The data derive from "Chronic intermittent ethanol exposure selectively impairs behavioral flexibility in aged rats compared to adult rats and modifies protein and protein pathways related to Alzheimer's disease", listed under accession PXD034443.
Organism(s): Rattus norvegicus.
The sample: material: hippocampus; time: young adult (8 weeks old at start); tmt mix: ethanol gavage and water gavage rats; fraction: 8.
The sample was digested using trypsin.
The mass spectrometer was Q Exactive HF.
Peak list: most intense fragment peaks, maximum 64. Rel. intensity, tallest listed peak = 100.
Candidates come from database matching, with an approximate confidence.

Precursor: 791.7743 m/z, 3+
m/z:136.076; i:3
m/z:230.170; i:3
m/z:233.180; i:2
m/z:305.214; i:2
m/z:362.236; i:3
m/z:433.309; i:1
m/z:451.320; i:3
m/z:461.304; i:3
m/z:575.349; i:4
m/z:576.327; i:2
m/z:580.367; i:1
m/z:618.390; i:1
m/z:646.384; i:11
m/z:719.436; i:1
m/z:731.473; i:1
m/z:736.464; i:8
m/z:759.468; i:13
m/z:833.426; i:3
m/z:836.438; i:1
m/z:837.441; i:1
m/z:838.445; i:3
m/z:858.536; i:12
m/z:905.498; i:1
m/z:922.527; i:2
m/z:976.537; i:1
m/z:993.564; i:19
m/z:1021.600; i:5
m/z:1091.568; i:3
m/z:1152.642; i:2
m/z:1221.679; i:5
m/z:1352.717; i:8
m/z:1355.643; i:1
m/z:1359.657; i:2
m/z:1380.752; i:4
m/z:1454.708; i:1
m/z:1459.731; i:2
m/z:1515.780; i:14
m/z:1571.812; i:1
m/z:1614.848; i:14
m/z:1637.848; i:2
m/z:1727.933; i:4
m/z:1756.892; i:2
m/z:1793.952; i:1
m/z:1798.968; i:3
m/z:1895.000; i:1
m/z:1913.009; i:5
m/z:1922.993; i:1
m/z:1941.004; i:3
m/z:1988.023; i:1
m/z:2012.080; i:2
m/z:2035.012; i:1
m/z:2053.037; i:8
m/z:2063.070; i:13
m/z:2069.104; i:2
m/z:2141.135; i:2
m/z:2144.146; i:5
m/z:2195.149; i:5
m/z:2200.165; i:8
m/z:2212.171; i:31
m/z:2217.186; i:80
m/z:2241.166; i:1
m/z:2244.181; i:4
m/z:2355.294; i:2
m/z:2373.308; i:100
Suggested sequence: (tmtpro)-GVNAIVYMIDAADREK(tmtpro) (99%)
Chemical formula: C92[13C]14H175N23[15N]4O31S; Monoisotopic mass: 2372.3019 Da; Precursor error: -0.4 ppm; Matched intensity: 58%; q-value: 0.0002; Protein: ADP-ribosylation factor-like protein 8B (Arl8b, Q66HA6); Position in protein: 88-103; Species: Rattus norvegicus; Observed mass: 2372.301 Da; Order taken from the database: I9-D10, A12-D13
Fragment annotation: 136.076 -> immonium Y, 305.214 -> intact tag, 362.236 -> b1, 433.309 -> a2, 451.320 -> y1, 461.304 -> b2, 575.349 -> b3, 580.367 -> y2, 618.390 -> a4, 646.384 -> b4, 719.436 -> y3-NH3, 731.473 -> a5, 736.464 -> y3, 759.468 -> b5, 858.536 -> b6, 905.498 -> y5-NH3, 922.527 -> y5, 976.537 -> y6-NH3, 993.564 -> y6, 1021.600 -> b7, 1091.568 -> y7-NH3, 1152.642 -> b8, 1221.679 -> y8, 1352.717 -> y9, 1380.752 -> b10, 1515.780 -> y10, 1614.848 -> y11, 1637.848 -> b13, 1727.933 -> y12, 1793.952 -> b14, 1798.968 -> y13, 1895.000 -> y14-H2O, 1913.009 -> y14, 1922.993 -> b15, 2012.080 -> y15, 2373.308 -> p